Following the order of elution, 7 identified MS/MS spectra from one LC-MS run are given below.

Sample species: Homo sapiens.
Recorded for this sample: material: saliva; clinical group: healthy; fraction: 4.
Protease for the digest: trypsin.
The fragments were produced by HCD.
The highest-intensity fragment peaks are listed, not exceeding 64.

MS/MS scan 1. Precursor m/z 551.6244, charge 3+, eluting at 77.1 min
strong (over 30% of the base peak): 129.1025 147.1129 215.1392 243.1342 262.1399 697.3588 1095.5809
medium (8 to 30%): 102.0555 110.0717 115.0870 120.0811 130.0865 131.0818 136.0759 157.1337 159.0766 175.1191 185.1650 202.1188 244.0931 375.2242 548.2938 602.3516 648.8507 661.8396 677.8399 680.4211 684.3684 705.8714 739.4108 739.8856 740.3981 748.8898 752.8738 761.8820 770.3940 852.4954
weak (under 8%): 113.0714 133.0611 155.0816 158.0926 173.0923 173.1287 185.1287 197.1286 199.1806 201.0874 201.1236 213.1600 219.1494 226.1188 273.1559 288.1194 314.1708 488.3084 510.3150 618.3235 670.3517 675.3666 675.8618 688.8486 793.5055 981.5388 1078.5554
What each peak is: y1 +K (147.1129); y2 +D (262.1399); y3 +L (375.2242); y4 +L (488.3084); y5 +N (602.3516); y6 +H (739.4108); y7 +L (852.4954); y8 +E (981.5388); y9 +N (1095.5809); y9^2 (548.2938); y11^2 +SR[Deamidated] (670.3517); y12^2 +A (705.8714); y13^2 +E (770.3940); b2 +IE (243.1342); b3 +A (314.1708); y1-H2O (129.1025); y1-NH3 (130.0865); y9-NH3 (1078.5554); y10-NH3^2 (618.3235); y11-NH3^2 (661.8396); y12-NH3^2 (697.3588); y13-NH3^2 (761.8820); a2 (215.1392); int(AS-CO) (131.0818); int(AS) (159.0766); int(EA-CO) (173.0923); int(EA) (201.0874); int(NE) (244.0931); int(EAS) (288.1194); E immonium (102.0555); H immonium (110.0717)
ID: IEASR[Deamidated]NELHNLLDK [strong] / IEASRN[Deamidated]ELHNLLDK [very weak]
The doubt is over which residue is modified.
Theoretical neutral mass: 1651.8529 Da
Intensity explained: 67%
Backbone bonds with an ion: 12 of 13
Observed mass: 1651.851 Da
Order not shown by the fragments: S4-R5

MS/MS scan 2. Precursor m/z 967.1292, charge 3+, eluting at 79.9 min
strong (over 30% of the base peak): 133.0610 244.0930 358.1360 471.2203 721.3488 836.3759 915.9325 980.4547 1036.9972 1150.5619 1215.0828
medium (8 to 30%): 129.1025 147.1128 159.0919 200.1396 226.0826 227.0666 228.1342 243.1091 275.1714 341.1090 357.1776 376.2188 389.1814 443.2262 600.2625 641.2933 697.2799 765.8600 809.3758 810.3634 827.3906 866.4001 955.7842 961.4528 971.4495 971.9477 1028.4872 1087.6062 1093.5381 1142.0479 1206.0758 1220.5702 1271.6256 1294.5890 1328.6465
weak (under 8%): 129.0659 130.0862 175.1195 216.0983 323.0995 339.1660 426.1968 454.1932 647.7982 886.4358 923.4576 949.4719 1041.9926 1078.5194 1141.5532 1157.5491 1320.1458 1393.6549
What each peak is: y1 +K (147.1128); y3 +GA (275.1714); y4 +T (376.2188); y8 (721.3488); y9 +N[Deamidated] (836.3759); y11 +NK (1078.5194); y13 +SE (1294.5890); y13^2 (647.7982); y14 +V (1393.6549); y15^2 +H (765.8600); y16^2 +S (809.3758); y17^2 +N (866.4001); y18^2 +V (915.9325); y19^2 +E (980.4547); y20^2 +I (1036.9972); y21^2 +L (1093.5381); y22^2 +N (1150.5619); y23^2 +E (1215.0828); y24^2 +L (1271.6256); y25^2 +N (1328.6465); b2 +DQ (244.0930); b3 +N (358.1360); b4 +L (471.2203); b5 +E (600.2625); b7 +NL (827.3906); y1-H2O (129.1025); y1-NH3 (130.0862); y2-H2O (200.1396); y19-H2O^2 (971.4495); y19-NH3^2 (971.9477); y20-NH3^2 (1028.4872); y22-H2O^2 (1141.5532); y22-NH3^2 (1142.0479); y23-H2O^2 (1206.0758); b2-H2O (226.0826); b2-NH3 (227.0666); b3-NH3 (341.1090); b4-NH3 (454.1932); b6-NH3 (697.2799); b7-NH3 (810.3634); a2 (216.0983); a4 (443.2262); precursor-NH3^3 (961.4528); int(GA) (129.0659); int(NL) (228.1342); int(QN) (243.1091); int(NLE-H2O) (339.1660); int(NLE) (357.1776)
ID: DQNLENLIEVNSHVSENKN[Deamidated]GSSNTGAK [very strong]
Theoretical neutral mass: 2898.3591 Da
Intensity explained: 86%
Backbone bonds with an ion: 19 of 26
Observed mass: 2898.366 Da
Order not shown by the fragments: D1-Q2, S15-E16, N17-K18, G20-N23, G25-A26

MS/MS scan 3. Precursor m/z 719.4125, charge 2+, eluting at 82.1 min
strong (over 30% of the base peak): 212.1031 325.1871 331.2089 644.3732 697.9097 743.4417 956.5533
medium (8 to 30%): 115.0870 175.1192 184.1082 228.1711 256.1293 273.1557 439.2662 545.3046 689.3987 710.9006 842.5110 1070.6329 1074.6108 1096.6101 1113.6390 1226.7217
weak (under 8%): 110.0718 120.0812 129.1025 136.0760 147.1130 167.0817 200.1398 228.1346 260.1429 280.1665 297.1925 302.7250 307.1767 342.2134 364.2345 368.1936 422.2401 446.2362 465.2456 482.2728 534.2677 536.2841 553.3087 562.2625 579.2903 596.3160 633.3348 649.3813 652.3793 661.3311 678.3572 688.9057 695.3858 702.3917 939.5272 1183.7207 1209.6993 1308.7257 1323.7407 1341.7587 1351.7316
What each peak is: y1 +R (175.1192); y3 +GV (331.2089); y4 +D (446.2362); y5 +V (545.3046); y6 +V (644.3732); y7 +V (743.4417); y8 +V (842.5110); y9 +N (956.5533); y10 +R[Deamidated] (1113.6390); y11 +I (1226.7217); b2 +PN (212.1031); b3 +I (325.1871); b4 +R[Deamidated] (482.2728); b5 +N (596.3160); b6 +V (695.3858); y9-NH3 (939.5272); y10-NH3 (1096.6101); y11-NH3 (1209.6993); y12-NH3 (1323.7407); b3-H2O (307.1767); b4-NH3 (465.2456); b5-NH3 (579.2903); b6-NH3 (678.3572); a2 (184.1082); a3 (297.1925); precursor-NH3^2 (710.9006); int(NI-CO) (200.1398); int(NI) (228.1346)
ID: PNIR[Deamidated]NVVVVDGVR [very strong]
Theoretical neutral mass: 1436.8100 Da
Intensity explained: 68%
Backbone bonds with an ion: 10 of 12
Observed mass: 1436.810 Da
Order not shown by the fragments: P1-N2, G11-V12

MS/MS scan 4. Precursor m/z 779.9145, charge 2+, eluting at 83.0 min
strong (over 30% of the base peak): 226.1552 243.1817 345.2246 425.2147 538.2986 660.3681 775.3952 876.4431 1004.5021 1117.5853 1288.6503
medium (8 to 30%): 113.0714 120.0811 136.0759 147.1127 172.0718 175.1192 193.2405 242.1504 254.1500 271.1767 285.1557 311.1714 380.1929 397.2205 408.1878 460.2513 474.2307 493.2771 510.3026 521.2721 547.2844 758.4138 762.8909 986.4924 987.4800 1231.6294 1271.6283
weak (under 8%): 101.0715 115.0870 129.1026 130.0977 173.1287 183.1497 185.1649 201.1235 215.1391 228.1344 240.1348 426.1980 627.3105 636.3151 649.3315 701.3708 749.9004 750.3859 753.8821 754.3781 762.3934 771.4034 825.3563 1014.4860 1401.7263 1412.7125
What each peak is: y1 +R (175.1192); y3 +GL (345.2246); y4 +D (460.2513); y5 +S (547.2844); y6 +L (660.3681); y7 +D (775.3952); y8 +T (876.4431); y9 +Q (1004.5021); y10 +L (1117.5853); y11 +N (1231.6294); y12 +G (1288.6503); y13 +I (1401.7263); y13^2 (701.3708); b2 +R[Deamidated]I (271.1767); b12 (1271.6283); b12^2 (636.3151); y9-H2O (986.4924); y9-NH3 (987.4800); b2-NH3 (254.1500); b3-NH3 (311.1714); b4-NH3 (425.2147); b5-NH3 (538.2986); b12-H2O^2 (627.3105); a1 (130.0977); a2 (243.1817); precursor-NH3^2 (771.4034); int(GN) (172.0718); int(LS-CO) (173.1287); int(LS) (201.1235); int(NL) (228.1344); int(LQ) (242.1504); int(IGN) (285.1557); Q immonium (101.0715)
ID: R[Deamidated]IGNLQTDLSDGLR [very strong]
Theoretical neutral mass: 1557.8111 Da
Intensity explained: 70%
Backbone bonds with an ion: 13 of 13
Observed mass: 1557.814 Da
Order not shown by the fragments: none

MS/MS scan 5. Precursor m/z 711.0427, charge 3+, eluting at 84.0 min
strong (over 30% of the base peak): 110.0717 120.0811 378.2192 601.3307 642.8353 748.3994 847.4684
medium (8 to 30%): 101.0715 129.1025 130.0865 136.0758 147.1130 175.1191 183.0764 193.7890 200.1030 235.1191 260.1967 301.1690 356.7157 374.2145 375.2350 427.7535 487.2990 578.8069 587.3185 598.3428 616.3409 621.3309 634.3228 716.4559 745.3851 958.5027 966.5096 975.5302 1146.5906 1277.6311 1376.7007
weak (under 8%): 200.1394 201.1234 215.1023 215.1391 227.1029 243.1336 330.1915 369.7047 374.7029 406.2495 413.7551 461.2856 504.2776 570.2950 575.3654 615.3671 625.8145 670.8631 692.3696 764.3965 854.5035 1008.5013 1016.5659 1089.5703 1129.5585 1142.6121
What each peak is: y1 +R (175.1191); y3 +VT (375.2350); y4 +E (504.2776); y5 +P (601.3307); y5^2 (301.1690); y6 +F (748.3994); y6^2 (374.7029); y7 +V (847.4684); y8 +Q (975.5302); y9 +N (1089.5703); y10 +G (1146.5906); y11 +M (1277.6311); y12 +V (1376.7007); b2 +HP (235.1191); b4 +LL (461.2856); b5 +H (598.3428); b6^2 +R[Deamidated] (378.2192); b7 +V (854.5035); b7^2 (427.7535); b10^2 +MGN (578.8069); b11^2 +Q (642.8353); b12^2 +V (692.3696); y8-NH3 (958.5027); y10-NH3 (1129.5585); b3-H2O (330.1915); b6-NH3^2 (369.7047); b10-NH3^2 (570.2950); b11-NH3^2 (634.3228); int(VT) (201.1234); int(PE) (227.1029); Q immonium (101.0715); H immonium (110.0717); F immonium (120.0811)
ID: HPLLHR[Deamidated]VMGNQVFPEVTR [very strong]
Theoretical neutral mass: 2130.1157 Da
Intensity explained: 68%
Backbone bonds with an ion: 14 of 17
Observed mass: 2130.106 Da
Order not shown by the fragments: H1-P2, V16-T17

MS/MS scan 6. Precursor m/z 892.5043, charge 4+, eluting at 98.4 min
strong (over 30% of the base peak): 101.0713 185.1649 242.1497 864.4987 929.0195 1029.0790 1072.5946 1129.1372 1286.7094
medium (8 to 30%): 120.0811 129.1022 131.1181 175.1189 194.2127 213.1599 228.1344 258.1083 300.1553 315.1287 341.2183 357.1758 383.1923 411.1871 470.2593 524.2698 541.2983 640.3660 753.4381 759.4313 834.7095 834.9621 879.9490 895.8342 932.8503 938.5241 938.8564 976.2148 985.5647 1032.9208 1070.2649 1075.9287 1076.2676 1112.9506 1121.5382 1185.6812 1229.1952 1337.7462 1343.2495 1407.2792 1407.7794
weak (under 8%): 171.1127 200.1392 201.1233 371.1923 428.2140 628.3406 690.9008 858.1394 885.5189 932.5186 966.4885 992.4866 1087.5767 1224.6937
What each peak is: y1 +R (175.1189); y9 (885.5189); y12 +PIE (1224.6937); y13^2 +R (690.9008); y14^2 +H (759.4313); y16^2 +PL (864.4987); y17^2 +E (929.0195); y18^2 +L (985.5647); y19^2 +S (1029.0790); y20^2 +S (1072.5946); y21^2 +L (1129.1372); y22^2 +I (1185.6812); y23^2 +S (1229.1952); y24^2 +D (1286.7094); y24^3 (858.1394); y25^2 +L (1343.2495); y25^3 (895.8342); y26^2 +Q (1407.2792); y26^3 (938.5241); y27^3 +L (976.2148); y29^3 +GL (1032.9208); y30^3 +E (1075.9287); b2 +VL (213.1599); b3 +Q (341.2183); b4 +E (470.2593); b6 +GL (640.3660); a2 (185.1649); int(GL) (171.1127); int(SI) (201.1233); int(LQ) (242.1497); int(QE) (258.1083); int(EGL) (300.1553); int(QEG) (315.1287); int(QLD) (357.1758); int(LQE) (371.1923); int(LQEG) (428.2140); int(PIESP) (524.2698); Q immonium (101.0713); y26^3 13C (938.8564); y30^3 13C (1076.2676); y26^2 13C (1407.7794)
ID: VLQEGLLQLDSILSSLEPLHRPIESPGGSVLLR at M+1 [strong]
Theoretical neutral mass: 3564.9879 Da
Intensity explained: 81%
Backbone bonds with an ion: 20 of 32
Observed mass: 3565.988 Da (M+1 peak)
Order not shown by the fragments: V1-L2, G5-L6, P18-L19, P22-E24, S25-L32

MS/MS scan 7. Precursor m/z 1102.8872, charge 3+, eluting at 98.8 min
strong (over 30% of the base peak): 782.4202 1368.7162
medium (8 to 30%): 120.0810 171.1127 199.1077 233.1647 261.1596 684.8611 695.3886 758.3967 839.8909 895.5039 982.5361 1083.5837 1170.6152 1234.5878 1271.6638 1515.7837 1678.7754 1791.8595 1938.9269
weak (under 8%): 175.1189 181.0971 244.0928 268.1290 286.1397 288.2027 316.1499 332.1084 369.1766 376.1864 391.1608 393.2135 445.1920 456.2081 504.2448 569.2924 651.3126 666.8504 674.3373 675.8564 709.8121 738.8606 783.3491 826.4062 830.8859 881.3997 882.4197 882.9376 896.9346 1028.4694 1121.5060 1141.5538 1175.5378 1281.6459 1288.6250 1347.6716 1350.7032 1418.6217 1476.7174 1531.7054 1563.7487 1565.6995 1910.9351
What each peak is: y1 +R (175.1189); y2 +L (288.2027); y5 +PFY (695.3886); y6 +S (782.4202); y7 +L (895.5039); y8 +S (982.5361); y9 +T (1083.5837); y10 +S (1170.6152); y11 +T (1271.6638); y12 +P (1368.7162); y12^2 (684.8611); y13 +F (1515.7837); y13^2 (758.3967); b2 +LF (261.1596); b3 +D (376.1864); b4 +Q (504.2448); b5 +F (651.3126); b9 (1121.5060); b10 +L (1234.5878); b11 +L (1347.6716); b11^2 (674.3373); b12 +E (1476.7174); b12^2 (738.8606); b13 +S (1563.7487); b14 +D (1678.7754); b14^2 (839.8909); b15 +L (1791.8595); b16 +F (1938.9269); y12-H2O (1350.7032); y12-H2O^2 (675.8564); b14-H2O^2 (830.8859); a2 (233.1647); a16 (1910.9351); int(PT-CO) (171.1127); int(PT-H2O) (181.0971); int(PT) (199.1077); int(DQ) (244.0928); int(PTS-H2O) (268.1290); int(PTS) (286.1397); int(SDL) (316.1499); int(ESD) (332.1084); int(FDQ) (391.1608); int(LESD) (445.1920); F immonium (120.0810)
ID: LFDQFFGEHLLESDLFPTSTSLSPFYLR [very strong]
Theoretical neutral mass: 3305.6285 Da
Intensity explained: 88%
Backbone bonds with an ion: 21 of 27
Observed mass: 3305.640 Da
Order not shown by the fragments: L1-F2, F6-H9, P24-Y26